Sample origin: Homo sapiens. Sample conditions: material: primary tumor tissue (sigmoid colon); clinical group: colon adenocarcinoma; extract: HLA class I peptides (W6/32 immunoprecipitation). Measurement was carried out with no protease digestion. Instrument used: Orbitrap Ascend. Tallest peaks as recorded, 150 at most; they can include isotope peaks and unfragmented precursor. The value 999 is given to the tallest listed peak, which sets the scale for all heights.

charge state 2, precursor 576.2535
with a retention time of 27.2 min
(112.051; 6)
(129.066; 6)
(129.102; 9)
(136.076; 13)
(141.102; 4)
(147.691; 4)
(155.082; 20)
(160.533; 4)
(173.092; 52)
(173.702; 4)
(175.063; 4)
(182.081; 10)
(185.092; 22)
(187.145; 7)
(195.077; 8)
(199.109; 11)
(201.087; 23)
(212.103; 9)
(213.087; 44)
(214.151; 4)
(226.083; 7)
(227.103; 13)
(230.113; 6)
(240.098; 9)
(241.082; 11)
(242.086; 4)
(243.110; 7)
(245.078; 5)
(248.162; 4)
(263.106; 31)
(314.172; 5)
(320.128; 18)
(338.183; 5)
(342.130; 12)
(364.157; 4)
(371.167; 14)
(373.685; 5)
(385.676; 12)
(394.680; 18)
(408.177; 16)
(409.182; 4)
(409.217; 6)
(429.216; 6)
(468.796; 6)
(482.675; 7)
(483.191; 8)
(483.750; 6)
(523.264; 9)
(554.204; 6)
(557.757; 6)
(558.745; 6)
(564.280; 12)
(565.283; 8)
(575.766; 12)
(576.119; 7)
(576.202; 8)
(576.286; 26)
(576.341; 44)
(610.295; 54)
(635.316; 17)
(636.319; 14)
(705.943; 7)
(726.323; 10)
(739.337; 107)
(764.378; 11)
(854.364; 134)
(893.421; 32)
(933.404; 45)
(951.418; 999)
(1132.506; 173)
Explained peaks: 182.081 (y1 +Y) | 338.183 (y2 +R) | 409.217 (y3 +A) | 523.264 (y4 +N) | 610.295 (y5 +S) | 739.337 (y6 +E) | 854.364 (y7 +D) | 951.418 (y8 +P) | 201.087 (b2 +AE) | 933.404 (y8-H2O) | 173.092 (a2) | 185.092 (PD-CO internal) | 199.109 (EP-CO internal) | 213.087 (PD internal) | 227.103 (EP internal) | 245.078 (DE internal) | 342.130 (EPD internal) | 136.076 (Y immonium)
Top candidate: AEPDESNARY
ID confidence: 99%
Other possibilities: none
Modified residues: none | Calculated monoisotopic mass: 1150.4891 Da | Mass error: +2.9 ppm | Cleavages seen: 8 of 9 | Residues the ladder does not order: A1-E2